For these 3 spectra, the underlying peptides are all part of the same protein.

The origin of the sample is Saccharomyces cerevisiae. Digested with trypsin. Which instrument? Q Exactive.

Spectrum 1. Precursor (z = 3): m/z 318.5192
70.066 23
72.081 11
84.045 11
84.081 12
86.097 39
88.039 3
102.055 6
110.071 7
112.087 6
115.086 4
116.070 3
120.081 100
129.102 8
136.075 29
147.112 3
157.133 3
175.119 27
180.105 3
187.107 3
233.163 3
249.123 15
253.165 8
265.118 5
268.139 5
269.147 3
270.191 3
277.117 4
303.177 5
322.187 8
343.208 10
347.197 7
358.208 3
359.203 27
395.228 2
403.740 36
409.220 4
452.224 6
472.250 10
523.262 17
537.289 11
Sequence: FLRPHQR
Conf.: secure, 99%
Peak labels:
70.066 23 imm(P)
72.081 11 n/a
84.045 11 imm(Q-NH3)
84.081 12 n/a
86.097 39 imm(L/I)
88.039 3 n/a
102.055 6 n/a
110.071 7 imm(H)
112.087 6 imm(R-NH3)
115.086 4 n/a
116.070 3 n/a
120.081 100 imm(F)
129.102 8 n/a
136.075 29 n/a
147.112 3 n/a
157.133 3 n/a
175.119 27 y1
180.105 3 n/a
187.107 3 n/a
233.163 3 a2
249.123 15 n/a
253.165 8 n/a
265.118 5 n/a
268.139 5 n/a
269.147 3 y4^2+
270.191 3 int LR
277.117 4 n/a
303.177 5 y2
322.187 8 n/a
343.208 10 n/a
347.197 7 y5^2+
358.208 3 n/a
359.203 27 n/a
395.228 2 y6-NH3^2+
403.740 36 y6^2+
409.220 4 n/a
452.224 6 n/a
472.250 10 n/a
523.262 17 n/a
537.289 11 y4

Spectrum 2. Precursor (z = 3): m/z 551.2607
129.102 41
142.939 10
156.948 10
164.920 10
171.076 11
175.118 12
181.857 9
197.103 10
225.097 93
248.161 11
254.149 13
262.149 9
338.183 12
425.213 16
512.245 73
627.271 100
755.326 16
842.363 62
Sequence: SHIKDTQSQDSYSR
Conf.: secure, 99%
Peak labels:
129.102 41 n/a
142.939 10 n/a
156.948 10 n/a
164.920 10 n/a
171.076 11 n/a
175.118 12 y1
181.857 9 n/a
197.103 10 a2
225.097 93 b2
248.161 11 n/a
254.149 13 n/a
262.149 9 y2
338.183 12 b3
425.213 16 y3
512.245 73 y4
627.271 100 y5
755.326 16 y6
842.363 62 y7

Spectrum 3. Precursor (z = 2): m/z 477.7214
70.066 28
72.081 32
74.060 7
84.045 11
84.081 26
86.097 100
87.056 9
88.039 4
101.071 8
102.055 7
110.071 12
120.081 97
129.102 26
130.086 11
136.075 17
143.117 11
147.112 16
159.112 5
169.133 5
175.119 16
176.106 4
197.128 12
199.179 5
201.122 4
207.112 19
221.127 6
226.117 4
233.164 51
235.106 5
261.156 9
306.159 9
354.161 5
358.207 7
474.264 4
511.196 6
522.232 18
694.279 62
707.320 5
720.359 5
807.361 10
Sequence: FLGDSEMR
Conf.: secure, 99%
Peak labels:
70.066 28 n/a
72.081 32 n/a
74.060 7 n/a
84.045 11 imm(E-H2O)
84.081 26 n/a
86.097 100 imm(L/I)
87.056 9 n/a
88.039 4 imm(D)
101.071 8 n/a
102.055 7 imm(E)
110.071 12 n/a
120.081 97 imm(F)
129.102 26 n/a
130.086 11 n/a
136.075 17 n/a
143.117 11 n/a
147.112 16 n/a
159.112 5 n/a
169.133 5 n/a
175.119 16 y1
176.106 4 n/a
197.128 12 n/a
199.179 5 n/a
201.122 4 n/a
207.112 19 n/a
221.127 6 n/a
226.117 4 n/a
233.164 51 a2
235.106 5 n/a
261.156 9 b2
306.159 9 y2
354.161 5 n/a
358.207 7 n/a
474.264 4 n/a
511.196 6 n/a
522.232 18 y4
694.279 62 y6
707.320 5 n/a
720.359 5 n/a
807.361 10 y7

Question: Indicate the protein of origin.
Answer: DNA repair and recombination protein RDH54 (RDH54, P38086).

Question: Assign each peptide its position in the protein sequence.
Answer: FLRPHQR (295-301), SHIKDTQSQDSYSR (646-659), FLGDSEMR (812-819).

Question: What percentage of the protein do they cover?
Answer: covered=29; length=958 residues; coverage=3%